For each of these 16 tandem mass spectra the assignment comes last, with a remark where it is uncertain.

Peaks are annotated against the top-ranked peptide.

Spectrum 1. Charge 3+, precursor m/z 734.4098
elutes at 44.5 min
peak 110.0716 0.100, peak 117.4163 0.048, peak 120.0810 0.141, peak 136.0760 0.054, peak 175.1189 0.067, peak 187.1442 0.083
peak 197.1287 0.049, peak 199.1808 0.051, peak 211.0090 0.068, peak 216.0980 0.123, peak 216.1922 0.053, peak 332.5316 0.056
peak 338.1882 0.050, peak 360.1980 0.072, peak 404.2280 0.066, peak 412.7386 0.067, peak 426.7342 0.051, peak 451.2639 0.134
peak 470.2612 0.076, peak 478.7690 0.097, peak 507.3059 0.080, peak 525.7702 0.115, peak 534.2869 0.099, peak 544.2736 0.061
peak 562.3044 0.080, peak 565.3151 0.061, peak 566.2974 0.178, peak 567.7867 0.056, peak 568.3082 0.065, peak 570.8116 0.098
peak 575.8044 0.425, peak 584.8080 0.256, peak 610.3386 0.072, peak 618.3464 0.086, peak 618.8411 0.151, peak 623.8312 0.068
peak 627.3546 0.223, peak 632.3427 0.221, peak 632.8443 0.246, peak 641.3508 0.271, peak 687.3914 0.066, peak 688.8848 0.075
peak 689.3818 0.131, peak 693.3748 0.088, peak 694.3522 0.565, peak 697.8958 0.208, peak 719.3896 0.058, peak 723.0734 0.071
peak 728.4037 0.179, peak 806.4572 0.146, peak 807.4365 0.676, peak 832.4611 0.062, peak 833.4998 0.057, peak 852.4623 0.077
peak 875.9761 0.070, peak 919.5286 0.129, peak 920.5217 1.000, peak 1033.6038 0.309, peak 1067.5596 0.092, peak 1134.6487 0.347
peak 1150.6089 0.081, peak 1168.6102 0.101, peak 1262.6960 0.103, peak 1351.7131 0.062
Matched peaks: no assignments
Interpretation: unidentified

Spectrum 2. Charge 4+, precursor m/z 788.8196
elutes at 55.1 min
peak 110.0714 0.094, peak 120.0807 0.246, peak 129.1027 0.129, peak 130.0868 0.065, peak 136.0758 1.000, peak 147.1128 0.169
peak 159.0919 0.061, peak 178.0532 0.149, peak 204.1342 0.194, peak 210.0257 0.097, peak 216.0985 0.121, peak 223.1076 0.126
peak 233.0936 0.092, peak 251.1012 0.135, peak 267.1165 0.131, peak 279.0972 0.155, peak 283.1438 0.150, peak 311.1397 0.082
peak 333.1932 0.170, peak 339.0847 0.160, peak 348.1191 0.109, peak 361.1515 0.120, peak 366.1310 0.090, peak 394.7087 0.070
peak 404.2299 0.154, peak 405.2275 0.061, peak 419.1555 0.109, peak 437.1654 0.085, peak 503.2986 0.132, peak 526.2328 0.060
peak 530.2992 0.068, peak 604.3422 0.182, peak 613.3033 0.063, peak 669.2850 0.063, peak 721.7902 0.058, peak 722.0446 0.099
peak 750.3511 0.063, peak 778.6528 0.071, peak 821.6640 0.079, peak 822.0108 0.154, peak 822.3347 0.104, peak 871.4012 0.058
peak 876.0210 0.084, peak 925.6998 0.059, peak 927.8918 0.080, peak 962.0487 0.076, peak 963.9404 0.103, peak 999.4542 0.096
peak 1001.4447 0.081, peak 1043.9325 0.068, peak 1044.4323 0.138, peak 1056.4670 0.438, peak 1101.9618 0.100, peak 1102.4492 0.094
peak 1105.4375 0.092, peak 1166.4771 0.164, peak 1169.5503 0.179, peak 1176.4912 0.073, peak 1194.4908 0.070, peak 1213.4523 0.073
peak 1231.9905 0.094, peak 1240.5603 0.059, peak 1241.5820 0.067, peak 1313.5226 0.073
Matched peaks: y1 at 147.1128 | y2 at 204.1342 | y5 at 613.3033 | y6 at 750.3511 | y8 at 1001.4447 | y16 2+ at 1044.4323 | y17 2+ at 1101.9618 | y18 2+ at 1166.4771 | y19 2+ at 1231.9905 | y19 3+ at 821.6640 | y20 2+ at 1313.5226 | y20 3+ at 876.0210 | b2 at 251.1012 | b4 at 526.2328 | y1-H2O at 129.1027 | y1-NH3 at 130.0868 | b2-H2O at 233.0936 | b3-H2O at 361.1515 | a2 at 223.1076 | int. SQ at 216.0985 | int. FY-CO at 283.1438 | int. FY at 311.1397 | immonium H at 110.0714 | immonium F at 120.0807 | immonium Y at 136.0758
Interpretation: YSQFYMEDSFC(cam)HYNMFNHHFFDGK as its M+1 isotope (90%)

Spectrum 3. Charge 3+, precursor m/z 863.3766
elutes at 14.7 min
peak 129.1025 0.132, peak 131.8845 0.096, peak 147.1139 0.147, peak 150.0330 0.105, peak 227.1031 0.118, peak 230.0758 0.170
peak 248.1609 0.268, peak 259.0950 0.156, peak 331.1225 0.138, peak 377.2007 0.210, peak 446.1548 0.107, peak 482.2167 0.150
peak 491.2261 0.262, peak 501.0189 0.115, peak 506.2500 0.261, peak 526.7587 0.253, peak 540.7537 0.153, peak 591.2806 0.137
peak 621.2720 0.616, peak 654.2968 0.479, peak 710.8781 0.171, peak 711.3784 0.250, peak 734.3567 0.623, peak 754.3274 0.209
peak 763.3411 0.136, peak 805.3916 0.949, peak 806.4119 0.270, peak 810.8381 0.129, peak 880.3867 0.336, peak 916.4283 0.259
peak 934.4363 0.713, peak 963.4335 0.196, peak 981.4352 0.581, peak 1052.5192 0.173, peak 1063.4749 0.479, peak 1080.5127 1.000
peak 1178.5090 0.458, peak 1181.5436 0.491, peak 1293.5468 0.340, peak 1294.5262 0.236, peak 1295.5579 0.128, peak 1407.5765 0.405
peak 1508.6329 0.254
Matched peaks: y1 at 147.1139 | y2 at 248.1609 | y3 at 377.2007 | y4 at 506.2500 | y5 at 621.2720 | y6 at 734.3567 | y7 at 805.3916 | y8 at 934.4363 | y9 at 1063.4749 | y10 at 1178.5090 | y11 at 1293.5468 | y12 at 1407.5765 | y13 at 1508.6329 | b7 at 654.2968 | b9 at 880.3867 | b10 at 981.4352 | b10 2+ at 491.2261 | b11 at 1080.5127 | b11 2+ at 540.7537 | b12 at 1181.5436 | b12 2+ at 591.2806 | b15 2+ at 763.3411 | y1-H2O at 129.1025 | y8-H2O at 916.4283 | b10-H2O at 963.4335 | b10-H2O 2+ at 482.2167 | b15-H2O 2+ at 754.3274 | a11 at 1052.5192 | int. PE at 227.1031 | int. ND at 230.0758 | int. EE at 259.0950 | int. TND at 331.1225 | int. TNDD at 446.1548
Interpretation: ASN(-nh3)GNARPETVTNDDEEALDEETK (35%) / ASNGN(-nh3)ARPETVTNDDEEALDEETK (35%)
The fragments leave the site open.

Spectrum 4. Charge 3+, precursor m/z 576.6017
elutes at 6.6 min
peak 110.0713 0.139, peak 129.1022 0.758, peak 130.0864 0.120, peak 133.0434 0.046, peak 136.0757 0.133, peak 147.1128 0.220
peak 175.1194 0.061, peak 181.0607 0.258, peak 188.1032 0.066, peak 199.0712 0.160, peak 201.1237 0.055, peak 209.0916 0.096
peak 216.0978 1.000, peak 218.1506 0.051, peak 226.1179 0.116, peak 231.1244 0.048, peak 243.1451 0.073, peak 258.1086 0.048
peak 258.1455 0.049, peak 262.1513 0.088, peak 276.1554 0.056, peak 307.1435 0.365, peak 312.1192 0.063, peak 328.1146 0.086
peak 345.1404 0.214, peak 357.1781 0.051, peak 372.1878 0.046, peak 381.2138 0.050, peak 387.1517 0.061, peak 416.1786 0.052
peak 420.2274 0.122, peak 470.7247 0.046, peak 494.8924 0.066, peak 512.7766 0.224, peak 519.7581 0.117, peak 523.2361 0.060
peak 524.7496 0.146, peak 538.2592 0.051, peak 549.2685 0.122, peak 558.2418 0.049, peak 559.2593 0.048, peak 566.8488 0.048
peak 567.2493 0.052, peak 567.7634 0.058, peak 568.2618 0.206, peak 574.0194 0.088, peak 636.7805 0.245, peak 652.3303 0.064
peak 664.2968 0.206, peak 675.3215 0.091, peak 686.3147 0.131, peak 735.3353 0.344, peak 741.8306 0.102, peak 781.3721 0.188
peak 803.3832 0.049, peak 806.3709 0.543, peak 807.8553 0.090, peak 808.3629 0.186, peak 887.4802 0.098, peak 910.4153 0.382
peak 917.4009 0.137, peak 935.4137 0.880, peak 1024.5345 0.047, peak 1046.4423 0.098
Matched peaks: y1 at 175.1194 | y2 at 262.1513 | y4 at 538.2592 | y5 at 675.3215 | y6 at 803.3832 | y7 2+ at 470.7247 | y10 2+ at 636.7805 | y11 2+ at 686.3147 | y13 2+ at 807.8553 | b3 at 357.1781 | y12-NH3 2+ at 741.8306 | a2 at 201.1237 | immonium H at 110.0713 | immonium C(cam) at 133.0434
Interpretation: LN(deam)QVC(cam)ATHQHFESR (85%)

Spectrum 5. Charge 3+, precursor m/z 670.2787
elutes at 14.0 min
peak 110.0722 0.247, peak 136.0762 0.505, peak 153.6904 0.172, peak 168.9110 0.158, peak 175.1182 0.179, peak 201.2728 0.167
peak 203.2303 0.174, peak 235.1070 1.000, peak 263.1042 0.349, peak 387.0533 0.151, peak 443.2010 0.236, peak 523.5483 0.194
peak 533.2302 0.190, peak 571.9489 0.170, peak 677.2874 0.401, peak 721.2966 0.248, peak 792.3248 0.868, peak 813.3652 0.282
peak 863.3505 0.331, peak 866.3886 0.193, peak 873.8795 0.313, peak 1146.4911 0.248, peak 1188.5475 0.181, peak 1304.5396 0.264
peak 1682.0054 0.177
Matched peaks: y1 at 175.1182 | y4 at 533.2302 | y6 at 677.2874 | y7 at 792.3248 | y8 at 863.3505 | y13 at 1304.5396 | y14 2+ at 721.2966 | y17 2+ at 873.8795 | b2 at 263.1042 | b11 at 1146.4911 | a2 at 235.1070 | immonium H at 110.0722 | immonium Y at 136.0762
Interpretation: DFYAAHPSADAAN(deam)GSNEDR (90%)

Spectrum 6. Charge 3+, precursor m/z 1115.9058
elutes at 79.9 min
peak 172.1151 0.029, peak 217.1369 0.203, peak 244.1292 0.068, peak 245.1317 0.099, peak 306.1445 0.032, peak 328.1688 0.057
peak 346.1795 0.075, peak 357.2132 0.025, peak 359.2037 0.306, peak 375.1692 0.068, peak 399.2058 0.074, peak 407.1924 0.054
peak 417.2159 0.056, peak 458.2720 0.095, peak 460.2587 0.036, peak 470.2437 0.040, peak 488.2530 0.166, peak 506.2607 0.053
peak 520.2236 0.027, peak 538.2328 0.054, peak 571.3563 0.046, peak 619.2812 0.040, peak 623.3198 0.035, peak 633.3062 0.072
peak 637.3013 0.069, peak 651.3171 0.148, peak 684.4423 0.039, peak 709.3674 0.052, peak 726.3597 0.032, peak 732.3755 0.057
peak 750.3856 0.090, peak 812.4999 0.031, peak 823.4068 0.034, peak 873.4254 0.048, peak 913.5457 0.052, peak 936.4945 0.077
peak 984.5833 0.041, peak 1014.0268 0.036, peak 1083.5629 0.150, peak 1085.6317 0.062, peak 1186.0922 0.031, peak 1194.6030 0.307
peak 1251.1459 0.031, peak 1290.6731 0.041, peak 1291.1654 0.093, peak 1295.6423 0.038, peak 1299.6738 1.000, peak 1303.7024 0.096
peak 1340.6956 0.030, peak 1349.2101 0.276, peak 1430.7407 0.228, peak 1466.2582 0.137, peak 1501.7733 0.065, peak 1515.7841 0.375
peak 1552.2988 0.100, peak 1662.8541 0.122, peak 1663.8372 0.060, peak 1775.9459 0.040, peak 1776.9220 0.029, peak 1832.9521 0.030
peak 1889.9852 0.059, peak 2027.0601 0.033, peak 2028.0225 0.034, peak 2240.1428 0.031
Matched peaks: y3 at 359.2037 | y4 at 458.2720 | y5 at 571.3563 | y6 at 684.4423 | y7 at 812.4999 | y8 at 913.5457 | y9 at 984.5833 | y10 at 1085.6317 | y12 at 1303.7024 | y14 at 1515.7841 | y15 at 1662.8541 | y16 at 1775.9459 | y17 at 1889.9852 | y18 2+ at 1014.0268 | y21 2+ at 1194.6030 | y22 2+ at 1251.1459 | y23 2+ at 1299.6738 | y24 2+ at 1349.2101 | y25 2+ at 1430.7407 | y26 2+ at 1466.2582 | y27 2+ at 1501.7733 | y17-H2O 2+ at 936.4945 | y21-NH3 2+ at 1186.0922 | y23-H2O 2+ at 1290.6731 | y23-NH3 2+ at 1291.1654 | y24-NH3 2+ at 1340.6956 | int. AAY at 306.1445 | int. PLPTYH at 709.3674 | int. PTYHNL at 726.3597
Interpretation: M(ox)IT(-h2o)AAYVPLPTYHNLFPDSMTATQLLVPSR (45%) / MIT(-h2o)AAYVP(ox)LPTYHNLFPDSMTATQLLVPSR (35%)
The fragments leave the site open.

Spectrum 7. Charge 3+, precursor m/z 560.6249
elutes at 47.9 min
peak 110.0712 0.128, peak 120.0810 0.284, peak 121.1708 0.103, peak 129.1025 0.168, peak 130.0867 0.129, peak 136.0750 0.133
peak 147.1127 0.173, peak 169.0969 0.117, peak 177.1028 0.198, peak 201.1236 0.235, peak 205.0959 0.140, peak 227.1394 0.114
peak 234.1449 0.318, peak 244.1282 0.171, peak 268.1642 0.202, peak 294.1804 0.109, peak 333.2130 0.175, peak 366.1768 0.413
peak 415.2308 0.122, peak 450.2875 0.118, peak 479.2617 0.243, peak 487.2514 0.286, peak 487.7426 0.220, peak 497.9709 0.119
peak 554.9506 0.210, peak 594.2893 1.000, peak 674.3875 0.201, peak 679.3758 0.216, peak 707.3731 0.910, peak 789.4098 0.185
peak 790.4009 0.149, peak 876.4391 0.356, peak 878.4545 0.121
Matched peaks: y1 at 147.1127 | y2 at 234.1449 | y3 at 333.2130 | y6 at 674.3875 | y7 at 789.4098 | y8 at 876.4391 | y9 2+ at 487.2514 | b3 at 366.1768 | b4 at 479.2617 | b5 at 594.2893 | b6 at 707.3731 | y1-H2O at 129.1025 | y1-NH3 at 130.0867 | a2 at 201.1236 | a6 at 679.3758 | p-NH3 3+ at 554.9506 | immonium H at 110.0712
Interpretation: DIHLDLPSN(deam)NNLVSK (85%) / DIHLDLPSNN(deam)NLVSK (5%) / DIHLDLPSNNN(deam)LVSK (5%)
The fragments leave the site open.

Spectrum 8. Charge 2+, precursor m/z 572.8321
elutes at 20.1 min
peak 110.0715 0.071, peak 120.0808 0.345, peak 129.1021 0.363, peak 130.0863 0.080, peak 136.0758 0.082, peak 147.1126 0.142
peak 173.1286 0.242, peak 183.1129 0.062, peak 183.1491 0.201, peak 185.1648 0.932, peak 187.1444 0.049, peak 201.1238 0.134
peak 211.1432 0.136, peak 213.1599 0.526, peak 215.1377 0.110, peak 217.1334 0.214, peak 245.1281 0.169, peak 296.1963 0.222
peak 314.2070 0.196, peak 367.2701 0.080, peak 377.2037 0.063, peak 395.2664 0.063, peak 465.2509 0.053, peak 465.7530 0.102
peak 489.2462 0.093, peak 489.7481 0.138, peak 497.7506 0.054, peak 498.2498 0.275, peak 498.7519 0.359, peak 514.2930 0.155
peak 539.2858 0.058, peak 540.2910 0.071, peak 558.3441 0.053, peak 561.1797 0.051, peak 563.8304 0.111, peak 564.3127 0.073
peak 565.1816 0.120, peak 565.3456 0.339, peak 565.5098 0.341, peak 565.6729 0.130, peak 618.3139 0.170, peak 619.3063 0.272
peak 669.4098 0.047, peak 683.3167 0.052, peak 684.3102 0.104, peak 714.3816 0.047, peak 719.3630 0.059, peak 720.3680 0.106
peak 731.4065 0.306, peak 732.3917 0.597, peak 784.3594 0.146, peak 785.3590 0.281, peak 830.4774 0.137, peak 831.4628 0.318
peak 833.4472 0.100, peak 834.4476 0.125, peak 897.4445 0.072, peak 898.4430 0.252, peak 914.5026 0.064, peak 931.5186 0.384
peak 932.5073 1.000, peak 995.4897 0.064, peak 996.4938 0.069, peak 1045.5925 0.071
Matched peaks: y1 at 147.1126 | y3 at 377.2037 | y5 at 619.3063 | y6 at 732.3917 | y7 at 831.4628 | y8 at 932.5073 | y9 at 1045.5925 | b2 at 213.1599 | b3 at 314.2070 | y1-H2O at 129.1021 | y1-NH3 at 130.0863 | y6-H2O at 714.3816 | y8-H2O at 914.5026 | y9-H2O 2+ at 514.2930 | b3-H2O at 296.1963 | b4-H2O at 395.2664 | a2 at 185.1648 | p-H2O 2+ at 563.8304 | int. TV-CO at 173.1286 | int. TV-H2O at 183.1129 | int. LT-CO at 187.1444 | int. TV at 201.1238 | int. LT at 215.1377
Interpretation: VLTVINQTQ(deam)K (75%) / VLTVIN(deam)QTQK (20%)
The fragments leave the site open.

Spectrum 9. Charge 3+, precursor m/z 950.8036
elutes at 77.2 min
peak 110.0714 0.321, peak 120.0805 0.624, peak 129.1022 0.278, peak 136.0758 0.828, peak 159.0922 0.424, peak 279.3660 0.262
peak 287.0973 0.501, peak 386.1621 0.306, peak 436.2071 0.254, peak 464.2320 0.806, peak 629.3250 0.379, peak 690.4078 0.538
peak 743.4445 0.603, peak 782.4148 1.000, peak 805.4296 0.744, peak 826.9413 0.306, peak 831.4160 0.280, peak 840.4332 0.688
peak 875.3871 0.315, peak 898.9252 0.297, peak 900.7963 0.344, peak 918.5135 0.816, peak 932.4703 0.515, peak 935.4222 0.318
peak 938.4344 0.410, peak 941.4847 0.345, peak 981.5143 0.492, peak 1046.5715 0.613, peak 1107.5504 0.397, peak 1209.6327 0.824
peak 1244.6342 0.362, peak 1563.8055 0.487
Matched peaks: y4 at 464.2320 | y6 at 690.4078 | y7 at 805.4296 | y8 at 918.5135 | y9 at 1046.5715 | y10 at 1209.6327 | y14 at 1563.8055 | y14 2+ at 782.4148 | b3 at 287.0973 | b4 at 386.1621 | b8 at 938.4344 | y1-H2O at 129.1022 | immonium F at 120.0805 | immonium Y at 136.0758
Interpretation: GNDVEYFISSSSPSGLYQLDLLSTEK as its M+1 isotope (90%)

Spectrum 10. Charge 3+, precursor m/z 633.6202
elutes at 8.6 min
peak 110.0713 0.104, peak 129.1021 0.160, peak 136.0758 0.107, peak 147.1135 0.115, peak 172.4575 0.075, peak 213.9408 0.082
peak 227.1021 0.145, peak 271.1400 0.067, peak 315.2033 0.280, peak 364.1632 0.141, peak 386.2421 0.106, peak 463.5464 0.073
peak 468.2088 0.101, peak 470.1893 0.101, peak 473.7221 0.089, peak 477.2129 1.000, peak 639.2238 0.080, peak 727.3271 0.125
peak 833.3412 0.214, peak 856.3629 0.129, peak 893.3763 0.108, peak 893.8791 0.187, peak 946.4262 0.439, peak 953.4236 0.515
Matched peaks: y1 at 147.1135 | y3 at 315.2033 | y4 at 386.2421 | y7 at 727.3271 | y7 2+ at 364.1632 | y8 at 856.3629 | y9 at 953.4236 | y9 2+ at 477.2129 | y17 2+ at 893.3763 | b9 at 946.4262 | b9 2+ at 473.7221 | y1-H2O at 129.1021 | y9-H2O 2+ at 468.2088 | int. PE at 227.1021 | int. PEGGE at 470.1893 | int. PEDD(-h2o)EA at 639.2238 | immonium H at 110.0713 | y17 2+ iso1 at 893.8791
Interpretation: LPEHPEGGEPEDD(-h2o)EAPAK (15%) / LPEHPEGGEPED(-h2o)DEAPAK (15%) / LPEHPEGGEPEDDE(-h2o)APAK (10%)
The fragments leave the site open.

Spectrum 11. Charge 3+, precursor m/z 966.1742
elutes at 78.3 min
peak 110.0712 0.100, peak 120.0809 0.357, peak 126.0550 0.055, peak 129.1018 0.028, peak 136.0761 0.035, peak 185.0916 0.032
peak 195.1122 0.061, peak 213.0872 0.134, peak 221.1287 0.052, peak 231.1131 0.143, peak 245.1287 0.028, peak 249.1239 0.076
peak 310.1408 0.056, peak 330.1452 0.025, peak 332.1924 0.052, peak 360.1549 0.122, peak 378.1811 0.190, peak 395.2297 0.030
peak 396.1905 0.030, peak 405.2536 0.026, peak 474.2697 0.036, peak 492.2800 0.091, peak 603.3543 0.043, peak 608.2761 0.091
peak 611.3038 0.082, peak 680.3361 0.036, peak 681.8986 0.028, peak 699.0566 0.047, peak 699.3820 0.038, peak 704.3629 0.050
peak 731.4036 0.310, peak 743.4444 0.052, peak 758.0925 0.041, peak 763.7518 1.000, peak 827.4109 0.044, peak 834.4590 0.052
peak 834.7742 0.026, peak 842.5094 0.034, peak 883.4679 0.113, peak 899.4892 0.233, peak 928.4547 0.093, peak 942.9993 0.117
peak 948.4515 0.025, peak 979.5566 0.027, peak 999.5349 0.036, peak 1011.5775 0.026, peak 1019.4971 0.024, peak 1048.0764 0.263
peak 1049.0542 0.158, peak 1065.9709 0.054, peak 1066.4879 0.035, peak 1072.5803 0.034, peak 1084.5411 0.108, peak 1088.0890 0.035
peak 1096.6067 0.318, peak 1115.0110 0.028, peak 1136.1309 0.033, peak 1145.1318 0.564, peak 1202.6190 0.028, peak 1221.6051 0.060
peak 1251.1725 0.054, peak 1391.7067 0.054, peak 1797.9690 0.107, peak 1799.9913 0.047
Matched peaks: y3 at 332.1924 | y6 at 680.3361 | y7 at 827.4109 | y8 at 928.4547 | y10 at 1084.5411 | y11 at 1221.6051 | y11 2+ at 611.3038 | y13 at 1391.7067 | y17 at 1797.9690 | y17 2+ at 899.4892 | y18 2+ at 942.9993 | y19 2+ at 999.5349 | y20 2+ at 1048.0764 | y21 2+ at 1096.6067 | y22 2+ at 1145.1318 | y23 2+ at 1202.6190 | y24 2+ at 1251.1725 | y25 3+ at 883.4679 | b2 at 249.1239 | b3 at 396.1905 | b5 at 608.2761 | y1-H2O at 129.1018 | y21-NH3 2+ at 1088.0890 | y22-H2O 2+ at 1136.1309 | b2-H2O at 231.1131 | b3-H2O at 378.1811 | a2 at 221.1287 | int. SP at 185.0916 | int. PP at 195.1122 | int. PD at 213.0872 | int. FP at 245.1287 | int. PDP at 310.1408 | int. FPD at 360.1549 | int. PPLS at 395.2297 | int. PPPL at 405.2536 | int. PPPLS at 492.2800 | immonium H at 110.0712 | immonium F at 120.0809 | immonium Y at 136.0761
Interpretation: FTFPDPPPLSPPVLGLHGVTFGYQGQK (99%)

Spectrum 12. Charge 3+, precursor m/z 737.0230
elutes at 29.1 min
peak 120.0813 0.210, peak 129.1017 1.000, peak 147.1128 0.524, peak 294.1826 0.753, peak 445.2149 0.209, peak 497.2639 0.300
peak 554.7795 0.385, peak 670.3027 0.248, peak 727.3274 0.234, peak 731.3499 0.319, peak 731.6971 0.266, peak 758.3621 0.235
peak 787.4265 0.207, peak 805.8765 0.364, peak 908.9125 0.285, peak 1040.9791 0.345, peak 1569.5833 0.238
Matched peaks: y1 at 147.1128 | y2 at 294.1826 | y8 2+ at 497.2639 | y9 2+ at 554.7795 | y12 2+ at 727.3274 | y18 2+ at 1040.9791 | b16 2+ at 908.9125 | y1-H2O at 129.1017 | p-NH3 3+ at 731.3499 | immonium F at 120.0813
Interpretation: KSQVAELN(deam)DDDKDDEIVFK (70%)

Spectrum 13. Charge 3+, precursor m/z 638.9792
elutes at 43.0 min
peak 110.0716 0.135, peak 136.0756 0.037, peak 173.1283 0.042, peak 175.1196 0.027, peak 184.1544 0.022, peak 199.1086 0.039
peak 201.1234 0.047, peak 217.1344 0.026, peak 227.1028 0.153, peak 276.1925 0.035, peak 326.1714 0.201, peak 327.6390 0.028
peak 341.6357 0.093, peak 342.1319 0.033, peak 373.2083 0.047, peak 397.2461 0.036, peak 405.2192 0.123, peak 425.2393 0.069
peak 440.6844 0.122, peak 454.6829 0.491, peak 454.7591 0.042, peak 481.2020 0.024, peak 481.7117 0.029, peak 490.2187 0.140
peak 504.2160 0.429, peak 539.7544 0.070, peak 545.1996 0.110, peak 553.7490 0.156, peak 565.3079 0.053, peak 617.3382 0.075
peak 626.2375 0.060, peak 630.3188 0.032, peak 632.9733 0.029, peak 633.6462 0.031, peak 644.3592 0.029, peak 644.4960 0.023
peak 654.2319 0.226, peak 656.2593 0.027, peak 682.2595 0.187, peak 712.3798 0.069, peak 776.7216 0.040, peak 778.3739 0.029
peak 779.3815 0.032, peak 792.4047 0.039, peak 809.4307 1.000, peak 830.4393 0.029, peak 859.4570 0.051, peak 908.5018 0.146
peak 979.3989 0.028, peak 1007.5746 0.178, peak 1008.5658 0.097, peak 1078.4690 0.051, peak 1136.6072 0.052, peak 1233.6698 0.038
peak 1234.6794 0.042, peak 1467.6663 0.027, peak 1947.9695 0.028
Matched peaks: y1 at 175.1196 | y4 at 565.3079 | y5 at 712.3798 | y6 at 809.4307 | y6 2+ at 405.2192 | y7 at 908.5018 | y7 2+ at 454.7591 | y8 at 1007.5746 | y9 at 1136.6072 | y10 at 1233.6698 | y10 2+ at 617.3382 | b5 at 545.1996 | b6 at 682.2595 | b6 2+ at 341.6357 | b8 2+ at 454.6829 | b9 2+ at 504.2160 | b10 2+ at 553.7490 | y6-NH3 at 792.4047 | b5-CH4SO at 481.2020 | p-H2O 3+ at 632.9733 | int. PE-CO at 199.1086 | int. PE at 227.1028 | int. PEV at 326.1714 | int. PEVV at 425.2393 | immonium H at 110.0716 | immonium Y at 136.0756 | y10 iso1 at 1234.6794
Interpretation: M(ox)QT(-h2o)ADHPEVVPFLYNR (50%) / M(ox)QTAD(-h2o)HPEVVPFLYNR (40%)
The fragments leave the site open.

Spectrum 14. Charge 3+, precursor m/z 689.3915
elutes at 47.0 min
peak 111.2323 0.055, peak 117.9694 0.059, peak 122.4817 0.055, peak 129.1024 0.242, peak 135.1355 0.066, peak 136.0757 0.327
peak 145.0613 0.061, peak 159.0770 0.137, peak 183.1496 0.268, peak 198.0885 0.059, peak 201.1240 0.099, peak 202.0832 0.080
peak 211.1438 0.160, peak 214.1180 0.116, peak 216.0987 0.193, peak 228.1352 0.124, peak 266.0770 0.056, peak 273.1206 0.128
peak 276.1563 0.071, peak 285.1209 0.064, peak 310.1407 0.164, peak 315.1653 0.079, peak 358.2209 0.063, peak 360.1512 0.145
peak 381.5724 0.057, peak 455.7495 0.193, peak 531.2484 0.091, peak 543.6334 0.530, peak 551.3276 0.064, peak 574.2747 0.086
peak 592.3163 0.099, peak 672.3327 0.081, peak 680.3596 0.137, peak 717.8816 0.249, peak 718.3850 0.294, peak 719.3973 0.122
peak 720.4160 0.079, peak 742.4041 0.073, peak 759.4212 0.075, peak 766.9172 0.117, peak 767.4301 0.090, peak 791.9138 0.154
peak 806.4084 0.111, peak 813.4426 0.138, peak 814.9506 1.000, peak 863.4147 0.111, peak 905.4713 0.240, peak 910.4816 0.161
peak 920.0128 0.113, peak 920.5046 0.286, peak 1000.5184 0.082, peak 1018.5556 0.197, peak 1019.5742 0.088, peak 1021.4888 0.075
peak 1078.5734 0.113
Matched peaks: y2 at 276.1563 | y7 at 813.4426 | y8 at 910.4816 | y8 2+ at 455.7495 | y10 at 1078.5734 | y13 2+ at 717.8816 | y15 2+ at 814.9506 | y17 2+ at 920.0128 | b3 at 228.1352 | y1-H2O at 129.1024 | int. PPN(deam) at 310.1407 | y13 2+ iso1 at 718.3850
Interpretation: AGVPLPPN(deam)LKPAPPPTIEEK (85%)

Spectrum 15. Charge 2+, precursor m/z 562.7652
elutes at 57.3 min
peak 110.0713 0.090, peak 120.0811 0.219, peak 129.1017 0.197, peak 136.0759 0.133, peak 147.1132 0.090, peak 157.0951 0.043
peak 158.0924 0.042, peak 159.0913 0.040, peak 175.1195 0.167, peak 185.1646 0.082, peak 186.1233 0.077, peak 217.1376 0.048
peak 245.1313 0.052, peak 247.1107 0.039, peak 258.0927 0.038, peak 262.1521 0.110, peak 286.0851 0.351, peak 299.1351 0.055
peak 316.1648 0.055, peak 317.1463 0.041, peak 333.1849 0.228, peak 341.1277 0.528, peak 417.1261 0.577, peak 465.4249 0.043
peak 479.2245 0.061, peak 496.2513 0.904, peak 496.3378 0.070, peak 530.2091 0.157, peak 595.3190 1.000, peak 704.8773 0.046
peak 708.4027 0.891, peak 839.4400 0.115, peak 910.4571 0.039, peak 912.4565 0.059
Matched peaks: y1 at 175.1195 | y3 at 333.1849 | y4 at 496.2513 | y5 at 595.3190 | y6 at 708.4027 | y7 at 839.4400 | b3 at 286.0851 | b4 at 417.1261 | b5 at 530.2091 | y1-NH3 at 158.0924 | y3-NH3 at 316.1648 | y4-NH3 at 479.2245 | a3 at 258.0927 | int. ML-CO at 217.1376 | int. ML at 245.1313 | immonium Y at 136.0759
Interpretation: C(pyrocam)AAMLVYGTR (70%)

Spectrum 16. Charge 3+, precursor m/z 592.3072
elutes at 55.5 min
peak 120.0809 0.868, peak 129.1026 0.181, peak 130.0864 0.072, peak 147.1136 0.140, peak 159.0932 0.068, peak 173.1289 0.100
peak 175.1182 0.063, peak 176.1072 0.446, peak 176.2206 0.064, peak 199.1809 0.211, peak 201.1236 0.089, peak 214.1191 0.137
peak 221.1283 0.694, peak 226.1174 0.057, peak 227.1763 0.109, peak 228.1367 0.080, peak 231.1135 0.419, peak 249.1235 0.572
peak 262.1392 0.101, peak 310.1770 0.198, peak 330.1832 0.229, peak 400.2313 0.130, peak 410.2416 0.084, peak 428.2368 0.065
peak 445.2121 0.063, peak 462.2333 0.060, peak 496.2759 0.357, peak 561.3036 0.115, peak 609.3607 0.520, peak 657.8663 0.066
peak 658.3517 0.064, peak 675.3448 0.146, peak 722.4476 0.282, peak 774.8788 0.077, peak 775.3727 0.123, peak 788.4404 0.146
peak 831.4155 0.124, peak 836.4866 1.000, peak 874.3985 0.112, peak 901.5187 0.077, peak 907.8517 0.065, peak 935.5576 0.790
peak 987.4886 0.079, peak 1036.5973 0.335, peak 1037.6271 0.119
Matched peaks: y1 at 147.1136 | y2 at 262.1392 | y4 at 561.3036 | y5 at 675.3448 | y6 at 788.4404 | y7 at 901.5187 | y12 2+ at 774.8788 | y13 2+ at 831.4155 | b2 at 227.1763 | b7 at 874.3985 | b8 at 987.4886 | y1-H2O at 129.1026 | y1-NH3 at 130.0864 | a2 at 199.1809 | immonium W at 159.0932
Interpretation: ILDKC(cam)N(deam)EIINWLDK (95%)

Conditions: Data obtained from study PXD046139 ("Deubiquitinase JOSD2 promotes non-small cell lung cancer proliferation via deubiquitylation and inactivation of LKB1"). organism=Homo sapiens. Sample details: material: cell lysate affinity pull-down. The sample was digested using trypsin. Fragment spectra were generated by HCD and measured on Q Exactive Plus.